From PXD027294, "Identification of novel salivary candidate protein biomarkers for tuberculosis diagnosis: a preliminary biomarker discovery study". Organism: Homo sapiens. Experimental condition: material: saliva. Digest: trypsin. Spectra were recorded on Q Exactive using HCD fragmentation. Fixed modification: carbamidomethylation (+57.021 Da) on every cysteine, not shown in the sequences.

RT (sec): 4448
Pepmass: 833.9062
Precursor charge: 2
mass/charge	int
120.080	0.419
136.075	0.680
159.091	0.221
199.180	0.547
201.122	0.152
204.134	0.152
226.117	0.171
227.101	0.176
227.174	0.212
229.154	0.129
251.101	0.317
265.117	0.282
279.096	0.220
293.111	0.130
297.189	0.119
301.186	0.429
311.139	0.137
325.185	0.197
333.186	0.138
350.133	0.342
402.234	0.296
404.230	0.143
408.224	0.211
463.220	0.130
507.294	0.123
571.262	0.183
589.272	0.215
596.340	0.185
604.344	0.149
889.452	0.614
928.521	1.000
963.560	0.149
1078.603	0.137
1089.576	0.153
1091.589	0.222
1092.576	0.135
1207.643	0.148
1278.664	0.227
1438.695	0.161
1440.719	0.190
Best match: YEDGLSLPFGWTPGK
Confidence: 90%
PTMs: none; Calculated monoisotopic mass: 1665.8039 Da; Error: -3.6 ppm; Explained intensity: 36%; Organism: Homo sapiens; Observed mass: 1665.798 Da
Fragment annotation: 120.080 = imm(F) | 136.075 = imm(Y) | 159.091 = imm(W) | 204.134 = y2 | 265.117 = a2 | 293.111 = b2 | 301.186 = y3 | 402.234 = y4 | 589.272 = PFGWT internal | 889.452 = y8 | 1089.576 = y10